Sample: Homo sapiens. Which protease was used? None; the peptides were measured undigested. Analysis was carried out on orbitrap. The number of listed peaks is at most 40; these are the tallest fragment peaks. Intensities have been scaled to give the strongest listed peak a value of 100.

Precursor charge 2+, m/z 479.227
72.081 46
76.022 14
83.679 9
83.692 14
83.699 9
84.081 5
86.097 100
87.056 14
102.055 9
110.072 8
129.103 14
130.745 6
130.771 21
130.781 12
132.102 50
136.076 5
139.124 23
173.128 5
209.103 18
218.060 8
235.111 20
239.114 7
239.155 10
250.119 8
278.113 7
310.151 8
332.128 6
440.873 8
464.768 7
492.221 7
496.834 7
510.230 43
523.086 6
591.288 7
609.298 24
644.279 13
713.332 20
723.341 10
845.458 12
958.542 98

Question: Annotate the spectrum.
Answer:
imm. L/I 86.097
y(1) 132.102
imm. V 72.081
b(5) 510.230
b(6) 609.298
y(2) 235.111
b(2) 209.103
imm. N 87.056
b(7) 723.341
imm. E 102.055
b(3) 310.151
imm. H 110.072
internal-NC 218.060
b(5)-18 492.221
b(6)-18 591.288
internal-HT 239.114
y(3)-17 332.128

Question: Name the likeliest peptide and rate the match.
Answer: AHTAEVNCL [99%]

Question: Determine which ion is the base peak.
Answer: m/z 86.097: imm. L/I, the immonium ion of leucine or isoleucine.

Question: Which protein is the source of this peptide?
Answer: Histone-binding protein RBBP4 (RBBP4, Q09028), residues 271 to 279; the same sequence is also encoded elsewhere (other genes: 1).